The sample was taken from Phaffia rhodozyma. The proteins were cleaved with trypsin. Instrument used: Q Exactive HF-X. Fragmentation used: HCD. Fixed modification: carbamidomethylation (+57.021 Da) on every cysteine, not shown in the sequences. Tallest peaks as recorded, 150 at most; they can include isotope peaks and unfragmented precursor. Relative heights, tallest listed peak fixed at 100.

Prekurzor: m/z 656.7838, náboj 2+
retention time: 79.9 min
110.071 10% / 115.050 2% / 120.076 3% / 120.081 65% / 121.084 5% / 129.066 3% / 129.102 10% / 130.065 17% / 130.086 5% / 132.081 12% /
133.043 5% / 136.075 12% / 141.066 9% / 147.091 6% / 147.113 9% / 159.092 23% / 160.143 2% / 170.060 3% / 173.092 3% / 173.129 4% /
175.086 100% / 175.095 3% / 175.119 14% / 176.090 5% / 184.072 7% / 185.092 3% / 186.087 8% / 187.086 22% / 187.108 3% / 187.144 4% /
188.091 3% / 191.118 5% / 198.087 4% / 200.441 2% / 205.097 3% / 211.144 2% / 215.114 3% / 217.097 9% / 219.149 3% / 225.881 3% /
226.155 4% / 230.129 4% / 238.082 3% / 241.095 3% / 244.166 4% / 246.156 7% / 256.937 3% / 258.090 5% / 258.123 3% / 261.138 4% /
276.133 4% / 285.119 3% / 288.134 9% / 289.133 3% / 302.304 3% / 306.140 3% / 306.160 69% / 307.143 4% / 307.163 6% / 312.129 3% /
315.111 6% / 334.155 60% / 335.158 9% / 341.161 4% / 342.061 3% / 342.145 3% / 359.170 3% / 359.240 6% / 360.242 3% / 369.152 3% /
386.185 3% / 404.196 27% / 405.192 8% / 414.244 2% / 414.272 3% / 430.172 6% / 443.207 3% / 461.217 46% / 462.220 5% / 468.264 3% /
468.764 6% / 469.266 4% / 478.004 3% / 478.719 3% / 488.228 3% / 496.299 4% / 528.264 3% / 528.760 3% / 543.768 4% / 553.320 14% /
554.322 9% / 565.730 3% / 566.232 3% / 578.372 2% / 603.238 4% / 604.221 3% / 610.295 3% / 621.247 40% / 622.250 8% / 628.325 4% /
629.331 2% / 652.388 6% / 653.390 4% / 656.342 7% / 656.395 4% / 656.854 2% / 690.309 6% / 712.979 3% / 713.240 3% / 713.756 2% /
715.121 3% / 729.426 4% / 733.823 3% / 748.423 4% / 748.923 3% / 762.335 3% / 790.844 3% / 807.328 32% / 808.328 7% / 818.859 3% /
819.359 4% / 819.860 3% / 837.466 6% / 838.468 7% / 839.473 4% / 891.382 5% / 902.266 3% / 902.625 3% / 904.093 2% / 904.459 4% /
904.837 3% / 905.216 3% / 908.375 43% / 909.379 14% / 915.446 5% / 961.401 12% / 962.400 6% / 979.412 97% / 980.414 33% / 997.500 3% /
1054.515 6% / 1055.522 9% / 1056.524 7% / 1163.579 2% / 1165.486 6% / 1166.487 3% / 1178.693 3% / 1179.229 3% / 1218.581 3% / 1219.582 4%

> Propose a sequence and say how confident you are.
FWATWCGPCK
Conf.: 99%
Could also be: none

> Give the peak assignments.
| m/z | ion |
|---|---|
| 147.113 | y1 |
| 307.143 | y2 |
| 404.196 | y3 |
| 461.217 | y4 |
| 621.247 | y5 |
| 807.328 | y6 |
| 908.375 | y7 |
| 979.412 | y8 |
| 1165.486 | y9 |
| 334.155 | b2 |
| 405.192 | b3 |
| 129.102 | y1-H2O |
| 130.086 | y1-NH3 |
| 289.133 | y2-H2O |
| 386.185 | y3-H2O |
| 443.207 | y4-H2O |
| 604.221 | y5-NH3 |
| 961.401 | y8-H2O |
| 488.228 | b4-H2O |
| 306.160 | a2 |
| 173.092 | int AT |
| 230.129 | int WA-CO |
| 258.090 | int PC |
| 258.123 | int WA |
| 288.134 | int TW |
| 315.111 | int CGP |
| 341.161 | int WAT-H2O |
| 359.170 | int WAT |
| 120.081 | immonium F |
| 133.043 | immonium C(cam) |
| 159.092 | immonium W |
| 121.084 | immonium F isotope |
| 307.163 | a2 isotope |
| 335.158 | b2 isotope |
| 462.220 | y4 isotope |
| 622.250 | y5 isotope |
| 808.328 | y6 isotope |
| 909.379 | y7 isotope |
| 962.400 | y8-H2O isotope |
| 980.414 | y8 isotope |
| 1166.487 | y9 isotope |

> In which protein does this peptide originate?
Thioredoxin (A0A0F7SV42), residues 25 to 34.